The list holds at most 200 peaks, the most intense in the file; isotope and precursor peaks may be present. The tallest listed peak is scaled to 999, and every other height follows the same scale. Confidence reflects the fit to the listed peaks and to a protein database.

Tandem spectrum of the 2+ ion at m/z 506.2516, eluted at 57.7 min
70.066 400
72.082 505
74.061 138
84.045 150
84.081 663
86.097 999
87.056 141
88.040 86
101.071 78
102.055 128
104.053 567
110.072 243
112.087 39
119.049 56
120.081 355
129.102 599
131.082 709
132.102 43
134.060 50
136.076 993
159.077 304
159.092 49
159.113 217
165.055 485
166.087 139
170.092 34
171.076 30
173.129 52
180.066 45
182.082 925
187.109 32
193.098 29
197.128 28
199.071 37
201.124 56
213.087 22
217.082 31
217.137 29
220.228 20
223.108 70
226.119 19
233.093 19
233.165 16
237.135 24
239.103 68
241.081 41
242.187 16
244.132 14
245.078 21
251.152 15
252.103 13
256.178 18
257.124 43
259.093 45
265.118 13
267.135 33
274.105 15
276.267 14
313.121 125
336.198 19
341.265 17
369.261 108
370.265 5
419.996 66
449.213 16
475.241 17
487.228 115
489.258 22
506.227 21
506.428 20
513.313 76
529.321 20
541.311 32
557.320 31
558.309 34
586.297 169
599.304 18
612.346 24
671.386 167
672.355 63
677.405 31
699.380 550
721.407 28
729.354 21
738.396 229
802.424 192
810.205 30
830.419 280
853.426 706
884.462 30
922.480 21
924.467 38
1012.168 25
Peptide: SADGRVLMY
Conf.: 99%
Formula: C43H70N12O14S; Monoisotopic mass: 1010.4855 Da; Backbone bonds with an ion: 7 of 8; Protein: WD repeat-containing protein 25 (WDR25, Q64LD2); Position in protein: 492-500; Species: Homo sapiens; Observed mass: 1010.489 Da
Explained peaks: {"182.082": "y1 +Y", "313.121": "y2 +M", "738.396": "y6", "853.426": "y7 +D", "924.467": "y8 +A", "159.077": "b2 +SA", "274.105": "b3 +D", "487.228": "b5 +GR", "586.297": "b6 +V", "699.380": "b7 +L", "830.419": "b8 +M", "131.082": "a2", "671.386": "a7", "802.424": "a8", "256.178": "int RV", "369.261": "int RVL", "72.082": "immonium V", "86.097": "immonium L/I", "88.040": "immonium D", "104.053": "immonium M", "112.087": "immonium R-NH3", "136.076": "immonium Y", "370.265": "int RVL 13C"}

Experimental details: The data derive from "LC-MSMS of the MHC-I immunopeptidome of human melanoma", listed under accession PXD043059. In terms of species, the sample is from Homo sapiens. Conditions of this sample: extract: MHC class I immunoprecipitated peptides. The peptides went into the measurement without being digested by a protease. Data were collected on orbitrap.